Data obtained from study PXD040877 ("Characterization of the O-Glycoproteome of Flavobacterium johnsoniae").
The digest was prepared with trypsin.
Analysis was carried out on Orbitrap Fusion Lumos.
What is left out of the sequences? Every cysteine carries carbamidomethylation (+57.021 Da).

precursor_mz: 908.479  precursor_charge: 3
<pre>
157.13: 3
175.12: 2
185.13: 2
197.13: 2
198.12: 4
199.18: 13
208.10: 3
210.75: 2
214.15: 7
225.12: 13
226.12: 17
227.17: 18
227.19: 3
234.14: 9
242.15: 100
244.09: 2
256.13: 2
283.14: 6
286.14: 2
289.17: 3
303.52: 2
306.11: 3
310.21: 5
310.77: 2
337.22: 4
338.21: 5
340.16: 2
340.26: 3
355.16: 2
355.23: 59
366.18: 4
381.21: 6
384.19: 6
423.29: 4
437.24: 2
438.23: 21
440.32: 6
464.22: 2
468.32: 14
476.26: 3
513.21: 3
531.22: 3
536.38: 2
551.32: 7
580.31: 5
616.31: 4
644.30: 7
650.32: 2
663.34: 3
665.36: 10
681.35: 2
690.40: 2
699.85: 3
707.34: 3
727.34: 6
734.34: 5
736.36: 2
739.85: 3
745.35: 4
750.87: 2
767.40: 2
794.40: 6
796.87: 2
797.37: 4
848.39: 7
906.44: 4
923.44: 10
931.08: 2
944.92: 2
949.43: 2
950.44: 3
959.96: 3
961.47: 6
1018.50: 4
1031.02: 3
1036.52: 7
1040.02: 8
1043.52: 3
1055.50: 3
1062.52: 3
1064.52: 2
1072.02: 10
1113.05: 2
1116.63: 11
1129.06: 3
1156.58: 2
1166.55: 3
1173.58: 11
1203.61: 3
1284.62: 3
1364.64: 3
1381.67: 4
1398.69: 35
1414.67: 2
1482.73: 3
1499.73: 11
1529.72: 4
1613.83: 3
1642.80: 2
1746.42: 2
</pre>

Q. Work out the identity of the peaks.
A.
mz,ion
242.15,b2
355.23,b3
1398.69,y12
438.23,y4
227.17,int II
226.12,int PQ
468.32,b4
225.12,b2-NH3
199.18,int II-CO
1499.73,y13
1173.58,y10
1072.02,y19 2+
923.44,y8
665.36,y6
234.14,y2
1040.02,y19-CH4SO 2+
644.30,int PQGTM[Oxidation]I
214.15,a2
1036.52,y9
551.32,y5
794.40,y7
381.21,y3
384.19,int PQGT
283.14,int PQG
440.32,a4
734.34,int PQHIEE
338.21,b3-NH3
1381.67,y12-NH3
1018.50,y9-H2O
337.22,b3-H2O
198.12,int PQ-CO
699.85,y12 2+
340.26,int IIL
531.22,int PQGTM[Oxidation]
306.11,int GTM[Oxidation]
476.26,int PQHI
1482.73,y13-NH3
1284.62,y11-NH3
464.22,int TPQH
244.09,int EN

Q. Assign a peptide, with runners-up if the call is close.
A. LQIILPQGTM[Oxidation]ITPQHIEENIGFSK (confidence 99%)

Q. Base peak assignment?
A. m/z: 242.15 | Ion: b2 | Description: the first 2 residues (LQ), charge 1+

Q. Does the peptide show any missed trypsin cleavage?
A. Missed sites: 0.

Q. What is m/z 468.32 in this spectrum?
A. The peak at m/z 468.32 belongs to b4, i.e. the first 4 residues (LQII), charge 1+.